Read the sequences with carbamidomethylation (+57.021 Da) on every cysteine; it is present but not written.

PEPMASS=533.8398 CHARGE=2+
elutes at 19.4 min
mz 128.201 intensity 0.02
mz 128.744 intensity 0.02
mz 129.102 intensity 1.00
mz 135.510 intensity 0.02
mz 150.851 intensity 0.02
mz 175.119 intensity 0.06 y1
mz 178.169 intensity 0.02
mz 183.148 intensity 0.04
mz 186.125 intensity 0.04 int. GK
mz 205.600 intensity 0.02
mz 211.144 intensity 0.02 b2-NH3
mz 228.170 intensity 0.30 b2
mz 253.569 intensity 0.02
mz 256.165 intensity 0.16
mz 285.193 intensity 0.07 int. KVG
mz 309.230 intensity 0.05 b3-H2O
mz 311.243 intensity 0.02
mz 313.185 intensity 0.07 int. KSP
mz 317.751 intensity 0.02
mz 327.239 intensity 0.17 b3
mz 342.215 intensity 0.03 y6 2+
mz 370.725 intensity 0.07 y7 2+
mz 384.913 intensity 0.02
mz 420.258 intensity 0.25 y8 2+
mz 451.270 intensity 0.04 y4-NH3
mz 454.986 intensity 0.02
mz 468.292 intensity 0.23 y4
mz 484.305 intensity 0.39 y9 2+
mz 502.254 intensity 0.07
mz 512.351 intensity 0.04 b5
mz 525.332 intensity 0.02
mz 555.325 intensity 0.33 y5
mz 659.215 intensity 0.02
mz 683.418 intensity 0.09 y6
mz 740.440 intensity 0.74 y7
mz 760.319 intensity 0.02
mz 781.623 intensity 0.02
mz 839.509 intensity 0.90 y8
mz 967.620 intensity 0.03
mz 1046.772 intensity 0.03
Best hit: VKVGKSPPVR, 99%
Molecular formula: C48H87N15O12; Observed mass: 1065.665 Da

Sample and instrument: Organism(s): Homo sapiens. Peptides were produced with trypsin as the protease. Fragmentation method: HCD.